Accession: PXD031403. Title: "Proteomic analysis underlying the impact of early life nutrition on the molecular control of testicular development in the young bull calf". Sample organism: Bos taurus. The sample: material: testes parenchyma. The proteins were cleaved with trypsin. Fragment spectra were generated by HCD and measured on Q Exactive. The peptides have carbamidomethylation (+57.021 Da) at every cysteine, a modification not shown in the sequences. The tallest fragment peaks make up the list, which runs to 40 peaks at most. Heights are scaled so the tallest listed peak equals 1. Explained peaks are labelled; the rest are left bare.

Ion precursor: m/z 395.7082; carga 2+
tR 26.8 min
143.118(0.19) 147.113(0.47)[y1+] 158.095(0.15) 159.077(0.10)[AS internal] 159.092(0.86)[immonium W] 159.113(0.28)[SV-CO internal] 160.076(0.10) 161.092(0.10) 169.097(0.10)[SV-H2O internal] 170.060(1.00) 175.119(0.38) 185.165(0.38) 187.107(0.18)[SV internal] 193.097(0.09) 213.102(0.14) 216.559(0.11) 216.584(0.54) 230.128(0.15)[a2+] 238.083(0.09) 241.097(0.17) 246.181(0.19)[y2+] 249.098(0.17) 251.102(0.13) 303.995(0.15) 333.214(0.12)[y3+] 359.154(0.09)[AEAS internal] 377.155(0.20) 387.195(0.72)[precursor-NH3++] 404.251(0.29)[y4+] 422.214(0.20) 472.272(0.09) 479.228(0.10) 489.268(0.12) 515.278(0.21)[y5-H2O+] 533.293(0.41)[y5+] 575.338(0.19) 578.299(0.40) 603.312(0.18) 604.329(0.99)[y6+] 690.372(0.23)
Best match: WAEASVK - 99%
Modified residues: none
Theoretical neutral mass: 789.4021 Da
Cleavages seen: 6 of 6
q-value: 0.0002
Precursor neutral mass: 789.402 Da
Residues whose order the peaks leave open: none